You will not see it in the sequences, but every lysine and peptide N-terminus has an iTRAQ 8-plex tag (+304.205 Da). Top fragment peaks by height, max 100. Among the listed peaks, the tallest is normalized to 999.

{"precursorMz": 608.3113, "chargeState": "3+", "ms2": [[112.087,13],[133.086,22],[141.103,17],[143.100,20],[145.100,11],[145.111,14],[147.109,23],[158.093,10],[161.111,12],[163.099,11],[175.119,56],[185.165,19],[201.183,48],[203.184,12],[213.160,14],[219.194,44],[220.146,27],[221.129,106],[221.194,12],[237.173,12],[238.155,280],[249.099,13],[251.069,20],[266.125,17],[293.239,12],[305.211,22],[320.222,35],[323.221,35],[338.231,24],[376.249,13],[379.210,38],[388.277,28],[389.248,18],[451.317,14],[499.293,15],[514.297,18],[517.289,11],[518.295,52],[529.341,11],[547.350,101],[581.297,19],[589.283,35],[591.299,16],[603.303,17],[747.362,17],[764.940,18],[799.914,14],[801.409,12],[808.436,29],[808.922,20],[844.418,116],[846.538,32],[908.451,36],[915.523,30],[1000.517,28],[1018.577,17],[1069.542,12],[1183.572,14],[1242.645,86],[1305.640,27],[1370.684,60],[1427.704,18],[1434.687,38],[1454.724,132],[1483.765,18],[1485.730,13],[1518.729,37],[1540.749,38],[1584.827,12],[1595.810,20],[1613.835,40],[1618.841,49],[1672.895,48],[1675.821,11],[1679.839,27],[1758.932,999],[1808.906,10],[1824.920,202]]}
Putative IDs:
1. M(ox)ELERPGGN(deam)EITR: 0.70
Observed mass: 1821.912 Da
Marked peaks:
m/z 112.087: R-NH3 immonium
m/z 158.093: y(1)-NH3
m/z 175.119: y(1)
m/z 305.211: cleaved tag
m/z 389.248: y(3)
m/z 518.295: y(4)
m/z 581.297: b(2)
m/z 747.362: y(7)
m/z 844.418: y(8)
m/z 915.523: b(5)-CH4SO
m/z 1000.517: y(9)
m/z 1242.645: y(11)
m/z 1305.640: b(9)
m/z 1370.684: b(10)-CH4SO
m/z 1434.687: b(10)
m/z 1483.765: b(11)-CH4SO
m/z 1584.827: b(12)-CH4SO

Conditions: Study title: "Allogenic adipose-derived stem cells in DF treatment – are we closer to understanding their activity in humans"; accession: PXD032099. This one is from Homo sapiens. The sample: material: wound scraping; clinical group: neuropathic diabetic foot ulcer. Protease used: trypsin. MS/MS acquired on Q Exactive. Processing: isotope clusters collapsed and converted to charge 1; other peaks left as measured.